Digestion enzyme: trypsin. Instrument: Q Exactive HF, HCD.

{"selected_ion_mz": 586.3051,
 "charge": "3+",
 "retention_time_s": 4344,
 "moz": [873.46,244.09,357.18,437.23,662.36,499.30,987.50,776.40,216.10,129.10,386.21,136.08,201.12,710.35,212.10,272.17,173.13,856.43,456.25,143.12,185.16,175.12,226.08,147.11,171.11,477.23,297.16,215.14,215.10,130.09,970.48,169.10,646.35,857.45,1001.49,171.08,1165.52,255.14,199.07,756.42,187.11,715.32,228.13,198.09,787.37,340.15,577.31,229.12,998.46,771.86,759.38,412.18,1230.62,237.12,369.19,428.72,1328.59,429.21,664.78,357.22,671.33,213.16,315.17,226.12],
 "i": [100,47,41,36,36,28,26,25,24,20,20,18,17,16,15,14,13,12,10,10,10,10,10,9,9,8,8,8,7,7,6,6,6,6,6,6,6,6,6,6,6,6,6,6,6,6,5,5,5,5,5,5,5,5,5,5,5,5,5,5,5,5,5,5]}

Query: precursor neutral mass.
In daltons, 1755.893, from (m/z − 1.00728) × 3.

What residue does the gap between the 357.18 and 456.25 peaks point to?
Delta = 99.07; match: valine (V) (residue mass 99.07).

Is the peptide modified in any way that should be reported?
Nope.

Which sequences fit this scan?
NEIVAGSVNPNYINPR - very high

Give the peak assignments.
136.08: Y immonium; 143.12: internal VA-CO; 169.10: internal SV-H2O; 171.11: internal VA; 175.12: y1; 185.16: internal IV-CO; 187.11: internal SV; 212.10: internal NP; 213.16: internal IV; 216.10: a2; 226.08: b2-H2O; 228.13: internal IN; 244.09: b2; 255.14: y2-NH3; 272.17: y2; 315.17: internal VAGS; 340.15: b3-NH3; 357.18: b3; 369.19: y3-NH3; 386.21: y3; 428.72: y7-NH3++; 437.23: y7++; 456.25: b4; 499.30: y4; 662.36: y5; 671.33: b7; 759.38: y6-NH3; 776.40: y6; 856.43: y7-NH3; 873.46: y7; 970.48: y8-NH3; 987.50: y8; 1230.62: y11

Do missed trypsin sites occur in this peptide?
No missed cleavages.

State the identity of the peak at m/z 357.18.
m/z 357.18 is b3: the first 3 residues (NEI), charge 1+.

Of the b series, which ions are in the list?
b2, b3, b4 and b7.

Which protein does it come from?
Adenylyl-sulfate reductase subunit alpha (aprA, A0A9E4N5I0, Candidatus Thiodiazotropha), residues 479 to 494.